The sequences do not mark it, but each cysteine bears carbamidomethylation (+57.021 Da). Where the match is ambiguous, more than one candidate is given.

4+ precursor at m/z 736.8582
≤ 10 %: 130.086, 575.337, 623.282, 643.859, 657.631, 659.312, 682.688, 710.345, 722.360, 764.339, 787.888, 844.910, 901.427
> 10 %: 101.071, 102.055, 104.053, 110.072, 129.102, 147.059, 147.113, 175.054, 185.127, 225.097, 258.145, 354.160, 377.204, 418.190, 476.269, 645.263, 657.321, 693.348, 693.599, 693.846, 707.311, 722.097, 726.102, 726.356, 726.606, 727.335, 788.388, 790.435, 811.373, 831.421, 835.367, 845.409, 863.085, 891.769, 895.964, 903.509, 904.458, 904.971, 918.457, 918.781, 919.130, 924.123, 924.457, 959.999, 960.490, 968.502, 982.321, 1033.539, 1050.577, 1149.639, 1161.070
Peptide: [+43.0058]-MPSHQGAEQQQQQHHVFISQVVTEK
Reliability: 99%
Next best: none
Modified residues: carbamylation on the N-terminus | Chemical formula: C125H194N40O41S | Intensity explained: 67% | Backbone bonds with an ion: 13 of 24 | Protein's organism: Homo sapiens | Neutral mass: 2943.404 Da | Residues whose order the peaks leave open: S3-Q5, G6-Q9, Q10-H14, S19-Q20, T23-E24
Marked peaks: 101.071 (imm(Q)), 102.055 (imm(E)), 104.053 (imm(M)), 110.072 (imm(H)), 129.102 (y1-H2O), 130.086 (y1-NH3), 147.059 (a1), 147.113 (y1), 175.054 (b1), 225.097 (int. SH), 258.145 (y2-H2O), 377.204 (y3), 476.269 (y4), 575.337 (y5), 643.859 (y11++), 693.348 (y24++++), 693.599 (y24++++ iso1), 693.846 (y24++++ iso2), 790.435 (y7), 891.769 (y23+++), 895.964 (y15-NH3++), 903.509 (y8), 924.123 (y24+++), 924.457 (y24+++ iso1), 959.999 (y16-NH3++), 968.502 (y16++), 1033.539 (y9-NH3), 1050.577 (y9), 1149.639 (y10), 1161.070 (y20++)

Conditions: The sample material stems from Homo sapiens. The sample: material: cultured cells; method: SILAC triplex (light, medium, heavy), Q Exactive HCD DDA; mixed cell types: embryonic stem cells, embryonic stem cell-derived MSC, bone marrow-derived MSC; extract: cytosolic protein fraction; fraction: 7. Enzymatic digestion was performed using trypsin. The fragmentation method was HCD.